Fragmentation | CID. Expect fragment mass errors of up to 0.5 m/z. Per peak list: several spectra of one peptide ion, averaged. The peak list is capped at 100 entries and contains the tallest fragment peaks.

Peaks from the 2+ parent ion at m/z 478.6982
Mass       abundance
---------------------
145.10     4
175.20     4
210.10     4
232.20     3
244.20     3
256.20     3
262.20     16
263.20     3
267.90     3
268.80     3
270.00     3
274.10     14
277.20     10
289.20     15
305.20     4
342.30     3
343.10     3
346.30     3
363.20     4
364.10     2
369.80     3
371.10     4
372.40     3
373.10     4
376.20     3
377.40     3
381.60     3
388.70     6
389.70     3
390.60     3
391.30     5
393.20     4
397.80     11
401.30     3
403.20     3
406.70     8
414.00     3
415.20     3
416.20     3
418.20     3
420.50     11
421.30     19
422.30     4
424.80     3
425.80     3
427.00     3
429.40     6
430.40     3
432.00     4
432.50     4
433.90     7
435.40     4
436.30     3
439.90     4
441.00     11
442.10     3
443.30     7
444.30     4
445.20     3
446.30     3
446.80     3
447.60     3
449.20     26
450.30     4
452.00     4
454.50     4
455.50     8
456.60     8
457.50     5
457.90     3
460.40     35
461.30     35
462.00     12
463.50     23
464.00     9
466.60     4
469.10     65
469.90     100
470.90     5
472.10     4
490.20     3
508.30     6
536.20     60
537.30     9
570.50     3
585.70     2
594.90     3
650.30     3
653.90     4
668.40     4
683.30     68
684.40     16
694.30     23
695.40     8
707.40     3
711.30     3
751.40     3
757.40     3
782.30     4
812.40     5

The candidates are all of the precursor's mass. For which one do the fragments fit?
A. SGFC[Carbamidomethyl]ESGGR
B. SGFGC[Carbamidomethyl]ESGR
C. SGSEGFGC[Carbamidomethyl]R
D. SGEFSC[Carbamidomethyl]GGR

D
b and y ions that find a matching peak: 11 for A, 7 for B, 10 for C and 17 for D.

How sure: 99%
Annotation: 145.10 -> b2, 175.20 -> y1, 232.20 -> y2, 274.10 -> b3, 289.20 -> y3, 397.80 -> y7-H2O++, 403.20 -> b4-H2O, 421.30 -> b4, 422.30 -> b4 isotope, 449.20 -> y4, 450.30 -> y4 isotope, 469.90 -> p-H2O++, 490.20 -> b5-H2O, 508.30 -> b5, 536.20 -> y5, 537.30 -> y5 isotope, 683.30 -> y6, 684.40 -> y6 isotope, 782.30 -> b8, 812.40 -> y7